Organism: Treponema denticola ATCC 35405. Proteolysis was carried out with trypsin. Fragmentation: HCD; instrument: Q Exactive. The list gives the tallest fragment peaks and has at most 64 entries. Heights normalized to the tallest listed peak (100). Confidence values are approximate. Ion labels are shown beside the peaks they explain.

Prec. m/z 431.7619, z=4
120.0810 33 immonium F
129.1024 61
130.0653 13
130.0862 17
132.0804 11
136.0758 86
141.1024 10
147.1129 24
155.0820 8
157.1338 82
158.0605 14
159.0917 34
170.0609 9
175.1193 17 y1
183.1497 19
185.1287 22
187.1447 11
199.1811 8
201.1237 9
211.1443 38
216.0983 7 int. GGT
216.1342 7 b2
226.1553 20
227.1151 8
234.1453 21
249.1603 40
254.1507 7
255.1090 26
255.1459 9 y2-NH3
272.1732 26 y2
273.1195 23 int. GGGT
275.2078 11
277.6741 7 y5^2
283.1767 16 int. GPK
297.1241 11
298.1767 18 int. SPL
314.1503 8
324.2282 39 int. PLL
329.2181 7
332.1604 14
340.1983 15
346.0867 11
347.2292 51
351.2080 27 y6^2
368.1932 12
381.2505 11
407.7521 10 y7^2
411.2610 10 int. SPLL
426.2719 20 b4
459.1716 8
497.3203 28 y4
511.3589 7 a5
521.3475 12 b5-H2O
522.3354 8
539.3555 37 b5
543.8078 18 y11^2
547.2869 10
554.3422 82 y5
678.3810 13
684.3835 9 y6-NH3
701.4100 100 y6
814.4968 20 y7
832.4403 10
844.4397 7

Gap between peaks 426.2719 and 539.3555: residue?
Spacing 113.0836 -> leucine or isoleucine (L/I), residue mass 113.0841.

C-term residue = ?
Arginine, R.

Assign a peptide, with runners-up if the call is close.
- KSPLLVGGGTIFGPKPR [secure]

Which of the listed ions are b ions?
b2, b4 and b5.

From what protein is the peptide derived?
Large ribosomal subunit protein uL4 (rplD, P61070), residues 78 to 94.